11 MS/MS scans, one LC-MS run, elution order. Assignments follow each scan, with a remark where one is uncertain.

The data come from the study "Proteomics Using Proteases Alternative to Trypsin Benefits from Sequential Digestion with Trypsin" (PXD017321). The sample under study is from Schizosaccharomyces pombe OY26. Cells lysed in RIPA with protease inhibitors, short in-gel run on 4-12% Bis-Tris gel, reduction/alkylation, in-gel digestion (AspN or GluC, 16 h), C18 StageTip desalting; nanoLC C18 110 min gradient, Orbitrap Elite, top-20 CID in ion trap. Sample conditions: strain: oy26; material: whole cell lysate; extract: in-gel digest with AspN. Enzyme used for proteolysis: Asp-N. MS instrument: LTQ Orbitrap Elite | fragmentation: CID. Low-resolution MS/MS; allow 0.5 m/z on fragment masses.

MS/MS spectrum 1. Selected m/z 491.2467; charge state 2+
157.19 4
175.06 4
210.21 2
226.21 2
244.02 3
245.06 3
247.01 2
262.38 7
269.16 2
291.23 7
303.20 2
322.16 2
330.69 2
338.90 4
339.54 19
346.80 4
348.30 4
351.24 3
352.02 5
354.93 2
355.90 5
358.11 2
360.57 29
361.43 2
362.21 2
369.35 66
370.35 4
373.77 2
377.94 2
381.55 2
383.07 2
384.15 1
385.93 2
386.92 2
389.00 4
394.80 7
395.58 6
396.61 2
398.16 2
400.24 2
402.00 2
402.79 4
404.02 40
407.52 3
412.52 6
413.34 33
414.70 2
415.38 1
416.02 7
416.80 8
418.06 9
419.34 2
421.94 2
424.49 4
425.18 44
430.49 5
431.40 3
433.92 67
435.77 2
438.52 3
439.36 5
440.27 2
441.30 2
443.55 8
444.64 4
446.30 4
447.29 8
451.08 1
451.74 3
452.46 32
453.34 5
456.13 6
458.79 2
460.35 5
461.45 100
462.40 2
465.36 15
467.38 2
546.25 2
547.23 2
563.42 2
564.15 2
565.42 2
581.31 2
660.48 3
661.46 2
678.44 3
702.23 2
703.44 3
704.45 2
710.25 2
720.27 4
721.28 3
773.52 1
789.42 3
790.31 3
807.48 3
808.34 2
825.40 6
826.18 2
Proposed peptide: DEYRRSR
Conf.: 0.80
Other candidates: other [0.20]
Neutral mass: 980.479 Da
Annotation: 433.92 y6++; 369.35 y5++; 360.57 b5++ or y5-H2O++; 418.06 y3; 175.06 y1; 790.31 b6-NH3; 789.42 b6-H2O; 807.48 b6; 564.15 b4; 400.24 y3-H2O; 547.23 b4-NH3; 808.34 b6 M+1

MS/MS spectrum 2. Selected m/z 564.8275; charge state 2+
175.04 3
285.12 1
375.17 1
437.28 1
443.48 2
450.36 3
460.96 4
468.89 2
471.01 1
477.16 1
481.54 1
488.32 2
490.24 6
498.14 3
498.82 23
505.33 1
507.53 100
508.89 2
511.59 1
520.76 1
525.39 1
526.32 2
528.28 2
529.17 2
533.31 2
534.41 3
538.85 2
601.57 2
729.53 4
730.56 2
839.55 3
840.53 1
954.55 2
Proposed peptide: DQRKLIAER
Conf.: 0.99
Other candidates: nothing close
Precursor mass error: -0.6 ppm
Share of listed intensity explained: 61%
From protein: Uncharacterized protein C458.02c (SPAC458.02c, Q9P3W6)
Residues: 203-211
Protein's organism: Schizosaccharomyces pombe
Neutral mass: 1127.640 Da
Annotation: 507.53 y8++; 729.53 y6; 175.04 y1; 954.55 b8; 528.28 b4; 730.56 y6 M+1; 375.17 y3

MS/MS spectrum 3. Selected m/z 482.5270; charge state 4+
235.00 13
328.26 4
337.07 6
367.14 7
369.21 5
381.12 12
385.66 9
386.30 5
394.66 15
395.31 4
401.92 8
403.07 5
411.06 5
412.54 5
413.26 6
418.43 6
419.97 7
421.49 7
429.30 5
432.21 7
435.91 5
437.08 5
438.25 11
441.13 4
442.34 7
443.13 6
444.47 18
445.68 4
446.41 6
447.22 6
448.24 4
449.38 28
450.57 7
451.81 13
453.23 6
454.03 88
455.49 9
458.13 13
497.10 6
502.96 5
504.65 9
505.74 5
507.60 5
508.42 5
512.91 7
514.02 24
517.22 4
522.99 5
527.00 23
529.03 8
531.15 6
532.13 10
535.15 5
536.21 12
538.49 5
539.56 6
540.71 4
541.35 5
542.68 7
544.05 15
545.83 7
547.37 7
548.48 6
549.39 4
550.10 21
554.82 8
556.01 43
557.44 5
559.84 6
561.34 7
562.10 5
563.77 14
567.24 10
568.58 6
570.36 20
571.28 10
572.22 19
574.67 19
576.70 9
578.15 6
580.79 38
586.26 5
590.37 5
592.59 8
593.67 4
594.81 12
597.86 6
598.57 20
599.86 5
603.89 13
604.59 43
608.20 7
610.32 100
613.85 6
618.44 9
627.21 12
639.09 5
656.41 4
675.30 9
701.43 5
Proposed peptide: DFQRKLLSHTERVKAV
Conf.: 0.99
Other candidates: nothing close
Precursor mass error: -0.5 ppm
Share of listed intensity explained: 15%
From protein: Probable coatomer subunit beta' (sec27, O42937)
Residues: 5-20
Protein's organism: Schizosaccharomyces pombe
Neutral mass: 1926.079 Da
Annotation: 556.01 y14+++; 580.79 b14+++; 514.02 y9++; 570.36 y10++; 572.22 y5; 627.21 y11++; 675.30 b5; 701.43 y6

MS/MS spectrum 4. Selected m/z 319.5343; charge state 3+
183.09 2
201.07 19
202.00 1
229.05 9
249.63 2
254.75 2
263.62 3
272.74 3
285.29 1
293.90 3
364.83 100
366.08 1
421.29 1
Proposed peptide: DLLAARKVA
Conf.: 0.90
Other candidates: nothing close
Precursor mass error: -0.4 ppm
Share of listed intensity explained: 89%
From protein: Probable asparagine synthetase [glutamine-hydrolyzing] (asn1, P78753)
Residues: 287-295
Protein's organism: Schizosaccharomyces pombe
Neutral mass: 955.581 Da
Annotation: 364.83 y7++; 201.07 a2; 229.05 b2; 272.74 y5++

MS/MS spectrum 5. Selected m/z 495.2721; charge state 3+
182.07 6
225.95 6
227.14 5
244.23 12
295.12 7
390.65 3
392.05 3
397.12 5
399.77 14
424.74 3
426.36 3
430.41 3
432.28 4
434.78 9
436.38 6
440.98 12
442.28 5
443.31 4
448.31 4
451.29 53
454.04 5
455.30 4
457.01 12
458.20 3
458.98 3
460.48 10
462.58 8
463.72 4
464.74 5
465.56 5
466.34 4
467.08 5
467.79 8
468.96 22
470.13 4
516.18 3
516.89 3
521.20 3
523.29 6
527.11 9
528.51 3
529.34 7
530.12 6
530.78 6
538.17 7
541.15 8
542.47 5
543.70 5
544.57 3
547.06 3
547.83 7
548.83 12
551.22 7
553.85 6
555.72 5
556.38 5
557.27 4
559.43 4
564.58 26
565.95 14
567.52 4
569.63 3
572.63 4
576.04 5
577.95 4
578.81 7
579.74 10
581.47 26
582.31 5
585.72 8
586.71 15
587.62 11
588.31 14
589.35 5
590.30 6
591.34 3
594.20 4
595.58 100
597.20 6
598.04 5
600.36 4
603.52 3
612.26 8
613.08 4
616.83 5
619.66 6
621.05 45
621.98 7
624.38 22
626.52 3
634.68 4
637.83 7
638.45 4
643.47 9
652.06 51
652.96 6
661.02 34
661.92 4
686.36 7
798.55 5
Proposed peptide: DQLKSNPIRHLY
Conf.: 0.99
Other candidates: nothing close
Precursor mass error: +0.1 ppm
Share of listed intensity explained: 34%
From protein: Probable arginine--tRNA ligase, cytoplasmic (mrs1, O74781)
Residues: 208-219
Protein's organism: Schizosaccharomyces pombe
Neutral mass: 1482.794 Da
Annotation: 595.58 b10++; 652.06 b11++; 621.05 y10++; 564.58 y9++; 588.31 y4; 399.77 y6++; 457.01 y7++ or y11+++; 244.23 b2; 527.11 b9++; 295.12 y2; 686.36 b6; 182.07 y1; 798.55 y6; 589.35 y4 M+1; 432.28 y3

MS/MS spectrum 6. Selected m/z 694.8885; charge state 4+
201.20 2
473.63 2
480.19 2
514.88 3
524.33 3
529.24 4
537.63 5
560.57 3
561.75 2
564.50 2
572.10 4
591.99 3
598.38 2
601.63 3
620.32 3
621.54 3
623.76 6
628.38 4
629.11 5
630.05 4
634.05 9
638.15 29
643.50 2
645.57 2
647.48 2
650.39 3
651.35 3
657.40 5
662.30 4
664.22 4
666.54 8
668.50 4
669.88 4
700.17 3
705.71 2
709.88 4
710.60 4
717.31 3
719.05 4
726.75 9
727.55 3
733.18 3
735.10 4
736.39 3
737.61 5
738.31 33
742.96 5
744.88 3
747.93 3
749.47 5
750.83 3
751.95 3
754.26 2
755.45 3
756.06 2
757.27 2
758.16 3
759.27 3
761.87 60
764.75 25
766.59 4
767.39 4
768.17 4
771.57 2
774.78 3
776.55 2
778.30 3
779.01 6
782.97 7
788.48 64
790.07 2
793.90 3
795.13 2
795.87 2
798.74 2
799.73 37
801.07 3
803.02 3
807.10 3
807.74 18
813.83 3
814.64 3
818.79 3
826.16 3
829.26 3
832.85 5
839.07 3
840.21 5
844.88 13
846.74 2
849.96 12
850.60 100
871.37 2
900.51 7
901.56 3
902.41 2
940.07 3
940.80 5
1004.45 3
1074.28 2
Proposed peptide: DLWANGIKAEFLYKVKPKPRQQF
Conf.: 0.99
Other candidates: nothing close
Precursor mass error: +0.9 ppm
Share of listed intensity explained: 38%
From protein: Histidine--tRNA ligase, mitochondrial (hts1, O43011)
Residues: 484-506
Protein's organism: Schizosaccharomyces pombe
Neutral mass: 2775.525 Da
Annotation: 850.60 y21+++; 788.48 y20+++; 761.87 b13++; 764.75 y19+++; 726.75 y18+++; 900.51 y7; 901.56 y7 M+1

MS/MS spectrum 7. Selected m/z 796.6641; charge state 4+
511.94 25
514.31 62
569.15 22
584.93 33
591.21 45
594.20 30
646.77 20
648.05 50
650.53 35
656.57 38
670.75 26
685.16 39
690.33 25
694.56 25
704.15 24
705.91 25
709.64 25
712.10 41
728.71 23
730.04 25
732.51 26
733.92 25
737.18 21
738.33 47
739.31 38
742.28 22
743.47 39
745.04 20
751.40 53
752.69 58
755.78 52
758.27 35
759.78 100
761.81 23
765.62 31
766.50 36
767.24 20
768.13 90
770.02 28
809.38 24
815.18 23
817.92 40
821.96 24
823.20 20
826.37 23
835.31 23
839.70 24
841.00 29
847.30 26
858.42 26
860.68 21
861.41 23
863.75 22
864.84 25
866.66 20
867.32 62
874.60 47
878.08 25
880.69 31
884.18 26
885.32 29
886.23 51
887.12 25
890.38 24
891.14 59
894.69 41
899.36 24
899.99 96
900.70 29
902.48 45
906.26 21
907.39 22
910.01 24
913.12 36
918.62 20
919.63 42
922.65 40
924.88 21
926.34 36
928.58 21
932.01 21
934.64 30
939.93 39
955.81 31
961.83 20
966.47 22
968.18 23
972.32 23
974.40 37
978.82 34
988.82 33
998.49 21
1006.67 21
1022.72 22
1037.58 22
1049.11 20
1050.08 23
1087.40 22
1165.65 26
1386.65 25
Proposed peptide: DRIEPRPTSIEKEVFPAMVNDKQLHSF
Conf.: 0.99
Other candidates: nothing close
Precursor mass error: +2.8 ppm
Share of listed intensity explained: 9%
From protein: Mannose-1-phosphate guanyltransferase (mpg1, O74484)
Residues: 185-211
Protein's organism: Schizosaccharomyces pombe
Neutral mass: 3182.627 Da
Annotation: 514.31 b4; 648.05 b11++; 874.60 y7; 988.82 y8; 1165.65 b10; 1386.65 y12; 826.37 b14++; 1049.11 b18++

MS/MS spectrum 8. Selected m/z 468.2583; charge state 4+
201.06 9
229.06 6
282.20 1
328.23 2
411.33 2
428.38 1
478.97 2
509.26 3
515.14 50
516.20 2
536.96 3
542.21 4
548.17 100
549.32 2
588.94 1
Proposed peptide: DLVFLRGLTMQNAVHR
Conf.: 0.90
Other candidates: nothing close
Precursor mass error: -0.1 ppm
Share of listed intensity explained: 89%
From protein: Fatty acid synthase subunit beta (fas1, Q9UUG0)
Residues: 1849-1864
Protein's organism: Schizosaccharomyces pombe
Neutral mass: 1869.004 Da
Annotation: 548.17 y14+++; 515.14 y13+++; 201.06 a2; 229.06 b2; 411.33 y3

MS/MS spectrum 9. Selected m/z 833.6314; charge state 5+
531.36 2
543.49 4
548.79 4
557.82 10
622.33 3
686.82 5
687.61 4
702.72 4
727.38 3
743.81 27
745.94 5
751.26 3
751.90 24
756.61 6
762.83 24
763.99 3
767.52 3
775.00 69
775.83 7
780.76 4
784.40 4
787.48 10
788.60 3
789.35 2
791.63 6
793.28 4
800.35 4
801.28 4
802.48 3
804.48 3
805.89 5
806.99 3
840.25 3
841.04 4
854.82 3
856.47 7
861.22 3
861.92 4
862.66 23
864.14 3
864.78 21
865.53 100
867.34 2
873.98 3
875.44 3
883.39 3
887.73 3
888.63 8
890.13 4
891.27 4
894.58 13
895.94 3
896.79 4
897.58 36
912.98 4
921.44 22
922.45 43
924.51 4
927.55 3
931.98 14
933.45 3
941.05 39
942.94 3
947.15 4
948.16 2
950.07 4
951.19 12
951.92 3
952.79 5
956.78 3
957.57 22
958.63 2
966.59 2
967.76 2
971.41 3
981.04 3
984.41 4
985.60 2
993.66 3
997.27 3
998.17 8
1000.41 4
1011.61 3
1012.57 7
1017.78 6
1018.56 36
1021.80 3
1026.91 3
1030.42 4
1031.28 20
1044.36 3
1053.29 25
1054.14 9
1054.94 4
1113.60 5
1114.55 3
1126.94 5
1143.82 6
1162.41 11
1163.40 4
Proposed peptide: DPASSATKQNIPSRLIISPQFALGSVLEYENQRRAFC[+57.0215]
Conf.: 0.99
Other candidates: nothing close
Precursor mass error: -0.4 ppm
Share of listed intensity explained: 15%
From protein: Sulfite reductase [NADPH] subunit beta (sir1, Q1K9C2)
Residues: 419-455
Protein's organism: Schizosaccharomyces pombe
Neutral mass: 4163.121 Da
Annotation: 775.00 b22+++ or b15-H2O++; 1053.29 b20++; 921.44 y15++; 1162.41 b22++; 1113.60 b11; 1000.41 b10; 1114.55 b11 M+1

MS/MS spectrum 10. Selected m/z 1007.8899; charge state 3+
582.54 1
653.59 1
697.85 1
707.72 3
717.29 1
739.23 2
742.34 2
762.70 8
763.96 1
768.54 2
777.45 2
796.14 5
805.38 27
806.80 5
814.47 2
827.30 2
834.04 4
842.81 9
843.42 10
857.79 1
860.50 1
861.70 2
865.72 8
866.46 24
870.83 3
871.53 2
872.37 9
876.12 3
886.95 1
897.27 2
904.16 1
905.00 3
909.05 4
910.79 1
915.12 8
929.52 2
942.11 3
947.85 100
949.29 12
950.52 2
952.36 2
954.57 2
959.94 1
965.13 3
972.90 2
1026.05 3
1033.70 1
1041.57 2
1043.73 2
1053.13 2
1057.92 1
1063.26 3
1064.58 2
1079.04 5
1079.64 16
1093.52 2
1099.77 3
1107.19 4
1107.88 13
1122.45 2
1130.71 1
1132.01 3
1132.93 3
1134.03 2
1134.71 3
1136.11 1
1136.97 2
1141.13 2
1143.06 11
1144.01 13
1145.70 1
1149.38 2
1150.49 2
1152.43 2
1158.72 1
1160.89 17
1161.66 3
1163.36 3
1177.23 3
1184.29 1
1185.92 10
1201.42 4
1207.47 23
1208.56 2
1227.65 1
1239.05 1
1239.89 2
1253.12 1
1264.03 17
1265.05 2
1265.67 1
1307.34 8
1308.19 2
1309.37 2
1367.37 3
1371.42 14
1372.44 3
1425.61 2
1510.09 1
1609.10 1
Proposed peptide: DTAQYIRPLQQVILTRLFQQLSQVY
Conf.: 0.90
Other candidates: nothing close
Precursor mass error: +1.0 ppm
Share of listed intensity explained: 42%
From protein: Eukaryotic translation initiation factor 3 subunit A (tif32, O74760)
Residues: 412-436
Protein's organism: Schizosaccharomyces pombe
Neutral mass: 3020.648 Da
Annotation: 947.85 b24+++; 805.38 y13++ or b20+++; 1207.47 b20++; 1264.03 b21++; 1371.42 b23++; 949.29 b16++; 1143.06 b19++; 842.81 b21+++; 1307.34 b22++

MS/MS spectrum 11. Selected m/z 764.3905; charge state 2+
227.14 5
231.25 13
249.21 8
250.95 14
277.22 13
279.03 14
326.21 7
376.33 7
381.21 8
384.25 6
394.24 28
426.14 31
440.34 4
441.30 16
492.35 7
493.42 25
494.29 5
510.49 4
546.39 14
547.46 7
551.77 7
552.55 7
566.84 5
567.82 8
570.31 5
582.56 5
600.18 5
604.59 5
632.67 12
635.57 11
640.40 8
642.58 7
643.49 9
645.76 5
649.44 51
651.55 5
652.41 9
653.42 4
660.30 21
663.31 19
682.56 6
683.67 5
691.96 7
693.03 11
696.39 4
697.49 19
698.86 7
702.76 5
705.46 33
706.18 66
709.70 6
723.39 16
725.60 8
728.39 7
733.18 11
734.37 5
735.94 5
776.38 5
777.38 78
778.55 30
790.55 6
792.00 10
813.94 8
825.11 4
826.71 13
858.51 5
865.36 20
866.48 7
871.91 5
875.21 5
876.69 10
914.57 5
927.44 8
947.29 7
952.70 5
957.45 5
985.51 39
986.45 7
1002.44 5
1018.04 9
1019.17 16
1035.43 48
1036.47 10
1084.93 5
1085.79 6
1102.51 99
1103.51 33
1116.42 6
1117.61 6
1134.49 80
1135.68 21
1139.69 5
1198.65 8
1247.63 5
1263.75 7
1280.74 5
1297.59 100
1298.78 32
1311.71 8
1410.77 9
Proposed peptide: DYFPEVNGIVYLV
Conf.: 0.99
Other candidates: nothing close
Precursor mass error: +0.5 ppm
Share of listed intensity explained: 51%
From protein: Small COPII coat GTPase sar1 (sar1, Q01475)
Residues: 83-95
Protein's organism: Schizosaccharomyces pombe
Neutral mass: 1526.766 Da
Annotation: 1297.59 b11; 1102.51 y10; 1134.49 b10; 777.38 y7; 1035.43 b9; 1103.51 y10 M+1; 1298.78 b11 M+1; 426.14 b3; 778.55 y7 M+1; 394.24 y3; 493.42 y4; 1135.68 b10 M+1; 865.36 b7; 663.31 y6; 250.95 a2; 279.03 b2; 231.25 y2; 876.69 y8; 1036.47 b9 M+1; 1410.77 b12; 652.41 b5; 866.48 b7 M+1; 1116.42 b10-H2O; 494.29 y4 M+1; 858.51 y8-H2O; 653.42 b5 M+1